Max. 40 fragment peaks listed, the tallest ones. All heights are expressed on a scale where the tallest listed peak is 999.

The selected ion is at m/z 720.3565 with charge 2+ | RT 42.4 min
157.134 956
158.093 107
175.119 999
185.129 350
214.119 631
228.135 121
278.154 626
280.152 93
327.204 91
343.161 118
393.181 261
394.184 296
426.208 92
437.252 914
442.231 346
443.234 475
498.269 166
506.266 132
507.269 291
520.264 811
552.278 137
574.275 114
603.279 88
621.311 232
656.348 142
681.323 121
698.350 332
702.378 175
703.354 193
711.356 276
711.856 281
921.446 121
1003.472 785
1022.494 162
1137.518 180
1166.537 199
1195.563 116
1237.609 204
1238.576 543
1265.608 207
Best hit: AITDTTREDYVR
Confidence: 0.90
Molecular formula: C60H98N18O23
Calculated mass: 1438.7052 Da
Error: -4.7 ppm
Share of listed intensity explained: 59%
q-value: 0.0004
Order not fixed by the main ion series: A1-I2, T3-D4, T5-R7
Peak assignments: 157.13 [a2] | 158.09 [y1-NH3] | 175.12 [y1] | 185.13 [b2] | 437.25 [y3] | 520.26 [y8²⁺] | 552.28 [y4] | 681.32 [y5] | 711.36 [prec-H2O²⁺] | 711.86 [prec-NH3²⁺] | 921.45 [y7-NH3] | 1003.47 [b9] | 1022.49 [y8-NH3] | 1137.52 [y9-NH3] | 1166.54 [b10] | 1237.61 [a11] | 1238.58 [y10-NH3] | 1265.61 [b11]

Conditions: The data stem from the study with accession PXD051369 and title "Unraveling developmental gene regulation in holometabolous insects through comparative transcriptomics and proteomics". The sample derives from Bombyx mori. Sample conditions: material: whole animal; time: pupa, day 3 post-pupation; stage: pupa. Proteolysis: trypsin. Fragmentation by HCD; spectra measured on Orbitrap Exploris 480.